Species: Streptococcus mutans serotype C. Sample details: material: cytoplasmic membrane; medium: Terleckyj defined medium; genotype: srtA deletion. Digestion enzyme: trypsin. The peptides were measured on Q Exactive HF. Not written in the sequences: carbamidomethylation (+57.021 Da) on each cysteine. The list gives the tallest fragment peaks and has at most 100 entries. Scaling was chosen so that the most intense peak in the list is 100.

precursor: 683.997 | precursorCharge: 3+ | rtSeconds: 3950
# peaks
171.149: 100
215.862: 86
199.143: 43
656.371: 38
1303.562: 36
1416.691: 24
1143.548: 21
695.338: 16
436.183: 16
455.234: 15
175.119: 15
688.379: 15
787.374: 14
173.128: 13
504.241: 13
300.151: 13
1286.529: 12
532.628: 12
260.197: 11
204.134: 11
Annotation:
y2	204.13
y4	455.23
y8	787.37
y11	1143.55
b2	199.14
a2	171.15
internal SSNF	436.18
Interpretation: VVSSNFLCLENGGAFHNGK
Certainty: 90%
Other possibilities: n/a
PTMs: only the fixed ones; Chemical formula: C89H136N26O28S; Monoisotopic mass: 2048.9738 Da; Backbone bonds with an ion: 5 of 18; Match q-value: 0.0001; Protein's organism: Streptococcus mutans; Observed mass: 2048.969 Da; Stretches of unproven order: S3-C8, L9-N11, G12-F15, H16-N17, G18-K19